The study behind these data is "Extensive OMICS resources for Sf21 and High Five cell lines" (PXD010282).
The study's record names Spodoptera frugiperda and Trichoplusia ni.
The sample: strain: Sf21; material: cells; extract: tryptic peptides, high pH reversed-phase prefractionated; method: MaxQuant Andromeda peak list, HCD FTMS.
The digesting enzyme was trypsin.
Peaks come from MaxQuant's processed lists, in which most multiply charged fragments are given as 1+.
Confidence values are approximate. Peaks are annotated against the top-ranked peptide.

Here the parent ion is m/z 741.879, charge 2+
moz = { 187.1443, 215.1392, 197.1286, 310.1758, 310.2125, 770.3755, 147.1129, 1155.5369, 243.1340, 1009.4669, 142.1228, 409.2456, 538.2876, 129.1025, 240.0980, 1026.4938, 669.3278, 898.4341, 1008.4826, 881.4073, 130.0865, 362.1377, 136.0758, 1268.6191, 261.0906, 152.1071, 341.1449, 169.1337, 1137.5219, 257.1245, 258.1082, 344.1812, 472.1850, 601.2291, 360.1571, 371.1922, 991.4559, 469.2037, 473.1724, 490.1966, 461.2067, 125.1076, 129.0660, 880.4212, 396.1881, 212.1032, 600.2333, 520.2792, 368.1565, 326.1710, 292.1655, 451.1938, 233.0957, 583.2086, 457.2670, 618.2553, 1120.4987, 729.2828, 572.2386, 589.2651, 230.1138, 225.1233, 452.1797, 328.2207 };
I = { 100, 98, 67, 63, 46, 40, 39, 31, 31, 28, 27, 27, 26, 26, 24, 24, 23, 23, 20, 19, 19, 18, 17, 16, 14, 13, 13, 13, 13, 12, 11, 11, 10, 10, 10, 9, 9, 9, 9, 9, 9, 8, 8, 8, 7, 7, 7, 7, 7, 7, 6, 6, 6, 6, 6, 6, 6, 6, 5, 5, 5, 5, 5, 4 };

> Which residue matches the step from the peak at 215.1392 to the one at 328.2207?
Peak-to-peak difference 113.0815; matches leucine or isoleucine (L/I), residue mass 113.0841.

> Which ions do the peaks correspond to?
y1 +K = 147.1129, y2 +Y = 310.1758, y3 +V = 409.2456, y4 +E = 538.2876, y5 +M = 669.3278, y6 +T = 770.3755, y7 +Q = 898.4341, y8 +Q = 1026.4938, y9 +E = 1155.5369, y10 +L = 1268.6191, b2 +LT = 215.1392, b3 +L = 328.2207, b4 +E = 457.2670, y1-18 = 129.1025, y1-17 = 130.0865, y2-18 = 292.1655, y4-18 = 520.2792, y7-18 = 880.4212, y7-17 = 881.4073, y8-18 = 1008.4826, y8-17 = 1009.4669, y9-18 = 1137.5219, b2-18 = 197.1286, b3-18 = 310.2125, a2 = 187.1443, internal QT-18 = 212.1032, internal LE-18 = 225.1233, internal QT = 230.1138, internal TM = 233.0957, internal EQ-18 = 240.0980, internal LE = 243.1340, internal QQ = 257.1245, internal EQ = 258.1082, internal ME = 261.0906, internal TLE-18 = 326.1710, internal TLE = 344.1812, internal MEV = 360.1571, internal TME = 362.1377, internal LEQ = 371.1922, internal TMEV = 461.2067, internal QTME = 490.1966, Imm-Y = 136.0758

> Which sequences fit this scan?
LTLEQQTMEVYK, probability 99%